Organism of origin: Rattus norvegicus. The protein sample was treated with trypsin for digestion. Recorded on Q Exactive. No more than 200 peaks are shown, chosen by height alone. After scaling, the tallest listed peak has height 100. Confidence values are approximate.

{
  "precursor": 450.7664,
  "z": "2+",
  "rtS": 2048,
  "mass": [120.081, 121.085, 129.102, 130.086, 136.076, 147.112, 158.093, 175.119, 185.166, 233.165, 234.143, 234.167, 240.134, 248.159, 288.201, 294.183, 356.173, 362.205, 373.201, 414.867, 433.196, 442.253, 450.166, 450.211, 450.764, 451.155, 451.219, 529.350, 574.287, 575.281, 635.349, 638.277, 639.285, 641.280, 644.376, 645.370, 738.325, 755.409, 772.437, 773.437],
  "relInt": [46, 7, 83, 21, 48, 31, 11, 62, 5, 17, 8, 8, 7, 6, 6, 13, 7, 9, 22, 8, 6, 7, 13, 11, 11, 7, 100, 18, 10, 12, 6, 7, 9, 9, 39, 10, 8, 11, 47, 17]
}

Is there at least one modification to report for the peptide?
Modifications to report: none.

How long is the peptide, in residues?
It contains 7 residues.

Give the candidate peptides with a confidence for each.
KQDQLLR [0.99]

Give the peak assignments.
  175.119 y1
  288.201 y2
  529.350 y4
  644.376 y5
  772.437 y6
  158.093 y1-NH3
  755.409 y6-NH3
  240.134 b2-NH3
  442.253 p-NH3++
  773.437 y6 13C

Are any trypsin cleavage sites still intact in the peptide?
Cleavage was missed after K1, for a total of 1.

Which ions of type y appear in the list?
y1, y2, y4, y5 and y6.

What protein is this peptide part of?
Inositol polyphosphate 5-phosphatase K (Inpp5k, Q5XIU8), residues 231 to 237 (other genes whose proteins hold it: 1).

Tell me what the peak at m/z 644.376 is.
The m/z 644.376 peak is y5, meaning the last 5 residues (DQLLR), charge 1+.